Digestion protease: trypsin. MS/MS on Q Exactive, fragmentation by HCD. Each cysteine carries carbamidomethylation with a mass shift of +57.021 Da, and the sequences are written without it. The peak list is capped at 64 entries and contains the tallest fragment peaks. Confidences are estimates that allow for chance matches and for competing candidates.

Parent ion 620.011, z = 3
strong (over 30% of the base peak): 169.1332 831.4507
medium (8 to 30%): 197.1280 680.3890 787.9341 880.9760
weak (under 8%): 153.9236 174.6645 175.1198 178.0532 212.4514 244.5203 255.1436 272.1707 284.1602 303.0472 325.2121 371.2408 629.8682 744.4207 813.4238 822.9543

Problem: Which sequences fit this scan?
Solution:
1. PVSSQTTVSRPVTFVPR - 0.99

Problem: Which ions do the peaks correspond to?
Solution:
175.12 y1
272.17 y2
371.24 y3
629.87 y11(2+)
680.39 y12(2+)
744.42 y13(2+)
787.93 y14(2+)
831.45 y15(2+)
880.98 y16(2+)
197.13 b2
284.16 b3
255.14 y2-NH3
169.13 a2

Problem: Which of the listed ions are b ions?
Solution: b2 and b3.

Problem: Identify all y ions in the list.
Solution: y1, y2, y3, y11, y12, y13, y14, y15 and y16.